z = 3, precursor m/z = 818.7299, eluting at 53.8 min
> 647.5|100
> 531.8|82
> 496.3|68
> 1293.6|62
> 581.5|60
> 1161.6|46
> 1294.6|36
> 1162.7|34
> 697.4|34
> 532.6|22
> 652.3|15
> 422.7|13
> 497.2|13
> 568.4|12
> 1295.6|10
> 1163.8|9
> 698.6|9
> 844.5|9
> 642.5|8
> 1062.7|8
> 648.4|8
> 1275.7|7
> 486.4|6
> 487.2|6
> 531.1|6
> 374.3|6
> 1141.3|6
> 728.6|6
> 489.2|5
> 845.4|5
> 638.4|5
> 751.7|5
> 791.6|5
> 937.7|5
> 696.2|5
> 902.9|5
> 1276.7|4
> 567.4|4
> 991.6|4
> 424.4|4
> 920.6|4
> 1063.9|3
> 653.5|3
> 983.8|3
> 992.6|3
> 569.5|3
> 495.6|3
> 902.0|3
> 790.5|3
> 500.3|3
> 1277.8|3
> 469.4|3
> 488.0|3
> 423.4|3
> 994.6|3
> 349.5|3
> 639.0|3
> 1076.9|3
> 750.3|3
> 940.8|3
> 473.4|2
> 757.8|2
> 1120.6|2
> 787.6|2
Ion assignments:
374.3	y3 +AQR
489.2	y4 +D
652.3	y5 +Y
1293.6	y12
647.5	y12^2
568.4	b4
697.4	b5 +E
844.5	b6 +F
422.7	b6^2
991.6	b7 +M[+15.9949]
496.3	b7^2
531.8	b8^2 +A
1161.6	b9 +V
581.5	b9^2
902.0	b16^2
790.5	y7-H2O
569.5	b4 isotope
845.4	b6 isotope
1162.7	b9 isotope
1294.6	y12 isotope
Peptide matches: {"[+229.1629]-APAVEFM[+15.9949]AVPSDGEGVYDAQR": "confident"}
Mods: a TMT 6/10/11-plex tag on the N-terminus and oxidation on M7
Formula: C104[13C]4H165N26[15N]O36S
Theoretical neutral mass: 2453.1736 Da
Intensity explained: 73%
Bonds covered: 9 of 20
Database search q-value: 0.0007
Protein match: 60S ribosomal protein L13 (PCAL00307_LOCUS21707, A0A7S4A7F1)
Location: 155-175
Organism: Pelagomonas calceolata
Observed mass: 2453.168 Da

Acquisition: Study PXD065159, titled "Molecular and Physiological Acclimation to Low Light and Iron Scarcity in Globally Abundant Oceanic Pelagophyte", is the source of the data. The analysed material came from Pelagomonas calceolata. Sample conditions: strain: CCMP1756; material: cells; medium: Aquil synthetic seawater; mixed conditions: iron replete, deplete and resupply at high and low light, day and night, plus pooled reference; fraction: 3. Peptides were produced with trypsin as the protease. Precursors were fragmented using CID; instrument: LTQ Orbitrap Velos. Fragment m/z values are accurate only to about 0.5.